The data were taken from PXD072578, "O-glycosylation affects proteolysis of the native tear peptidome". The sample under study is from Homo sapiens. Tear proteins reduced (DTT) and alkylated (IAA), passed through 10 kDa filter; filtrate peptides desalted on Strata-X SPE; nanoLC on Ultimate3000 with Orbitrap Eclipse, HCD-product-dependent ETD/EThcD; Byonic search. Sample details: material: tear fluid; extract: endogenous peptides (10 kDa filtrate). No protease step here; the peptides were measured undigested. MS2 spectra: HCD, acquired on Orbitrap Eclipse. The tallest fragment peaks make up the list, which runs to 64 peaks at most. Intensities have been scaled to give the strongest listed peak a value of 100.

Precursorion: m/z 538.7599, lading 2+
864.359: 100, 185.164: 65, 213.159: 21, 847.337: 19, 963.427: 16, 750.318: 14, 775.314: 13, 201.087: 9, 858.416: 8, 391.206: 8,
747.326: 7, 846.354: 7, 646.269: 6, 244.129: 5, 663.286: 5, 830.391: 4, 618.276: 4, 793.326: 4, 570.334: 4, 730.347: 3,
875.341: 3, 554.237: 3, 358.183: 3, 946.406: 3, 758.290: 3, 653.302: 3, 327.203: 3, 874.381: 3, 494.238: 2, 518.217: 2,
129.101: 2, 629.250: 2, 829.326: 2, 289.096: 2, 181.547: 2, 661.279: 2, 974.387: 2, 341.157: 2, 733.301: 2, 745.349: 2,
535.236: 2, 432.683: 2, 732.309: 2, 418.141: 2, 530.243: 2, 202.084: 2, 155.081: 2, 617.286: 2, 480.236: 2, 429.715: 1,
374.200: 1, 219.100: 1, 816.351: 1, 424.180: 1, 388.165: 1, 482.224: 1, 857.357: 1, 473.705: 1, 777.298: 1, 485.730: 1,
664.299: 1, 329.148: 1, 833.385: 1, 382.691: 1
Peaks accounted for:
- y2 +EA, 219.100
- y5 +RC[+57.0215]Q, 663.286
- y6 +S, 750.318
- y7 +N, 864.359
- y7^2+, 432.683
- y8 +V, 963.427
- b2 +LV, 213.159
- b3 +N, 327.203
- b5 +SR, 570.334
- b7 +C[+57.0215]Q, 858.416
- b7^2+, 429.715
- b8^2+ +E, 494.238
- y2-H2O, 201.087
- y3-H2O, 329.148
- y6-H2O, 732.309
- y7-H2O, 846.354
- y7-NH3, 847.337
- y8-NH3, 946.406
- y8-NH3^2+, 473.705
- a2, 185.164
- parent-NH3^2+, 530.243
- int(C[+57.0215]Q), 289.096
- int(NSR), 358.183
- int(C[+57.0215]QE), 418.141
Candidates, best first: {"LVNSRC[+57.0215]QEA": "99%"}
Elemental formula: C42H73N15O16S
Theoretical neutral mass: 1075.5080 Da
Error: -2.6 ppm
Explained intensity: 72%
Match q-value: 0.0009
Precursor neutral mass: 1075.505 Da
Order taken from the database: C6-Q7